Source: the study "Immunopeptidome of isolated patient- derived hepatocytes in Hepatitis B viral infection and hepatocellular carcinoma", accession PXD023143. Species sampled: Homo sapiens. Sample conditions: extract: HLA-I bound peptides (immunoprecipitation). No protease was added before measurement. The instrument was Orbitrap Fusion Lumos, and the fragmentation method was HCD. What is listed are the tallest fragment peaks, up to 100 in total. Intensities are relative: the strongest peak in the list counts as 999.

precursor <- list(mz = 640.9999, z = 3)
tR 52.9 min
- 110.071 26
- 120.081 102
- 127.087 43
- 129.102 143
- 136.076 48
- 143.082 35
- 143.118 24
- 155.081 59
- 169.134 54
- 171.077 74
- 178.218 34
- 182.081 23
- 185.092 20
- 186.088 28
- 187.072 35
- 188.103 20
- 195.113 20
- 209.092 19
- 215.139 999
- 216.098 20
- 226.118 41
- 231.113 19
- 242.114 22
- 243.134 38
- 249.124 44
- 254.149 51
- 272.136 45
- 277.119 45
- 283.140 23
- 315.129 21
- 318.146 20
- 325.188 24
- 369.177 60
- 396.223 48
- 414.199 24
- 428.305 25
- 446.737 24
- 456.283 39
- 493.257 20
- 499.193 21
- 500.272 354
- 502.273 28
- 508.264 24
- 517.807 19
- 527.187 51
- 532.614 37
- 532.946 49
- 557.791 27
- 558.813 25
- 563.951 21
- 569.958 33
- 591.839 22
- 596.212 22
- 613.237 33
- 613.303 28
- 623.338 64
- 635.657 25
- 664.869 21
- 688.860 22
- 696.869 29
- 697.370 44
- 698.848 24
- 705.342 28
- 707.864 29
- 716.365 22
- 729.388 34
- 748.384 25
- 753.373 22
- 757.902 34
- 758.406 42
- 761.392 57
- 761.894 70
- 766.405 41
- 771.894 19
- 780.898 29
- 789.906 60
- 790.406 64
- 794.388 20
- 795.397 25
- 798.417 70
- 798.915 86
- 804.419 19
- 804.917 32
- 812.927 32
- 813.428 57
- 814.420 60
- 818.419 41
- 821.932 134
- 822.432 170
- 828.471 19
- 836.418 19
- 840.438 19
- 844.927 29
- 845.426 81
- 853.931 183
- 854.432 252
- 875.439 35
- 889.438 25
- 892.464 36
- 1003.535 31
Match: RDKGTM[Oxidation]LGKIEFEGQPV
Match confidence: 0.99
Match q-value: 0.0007
Peaks accounted for: 215.14 is y(2), 272.14 is b(2), 705.34 is b(6), 818.42 is b(7), 875.44 is b(8), 1003.54 is b(9), 502.27 is b(9)++, 558.81 is b(10)++, 623.34 is b(11)++, 696.87 is b(12)++, 761.39 is b(13)++, 789.91 is b(14)++, 853.93 is b(15)++, 325.19 is y(3)-H2O, 780.90 is b(14)-H2O++, 844.93 is b(15)-H2O++, 845.43 is b(15)-NH3++, 283.14 is int. GQP, 315.13 is int. EGQ, 318.15 is int. M[Oxidation]LG, 120.08 is imm. F, 697.37 is b(12)++ M+1, 761.89 is b(13)++ M+1, 790.41 is b(14)++ M+1, 854.43 is b(15)++ M+1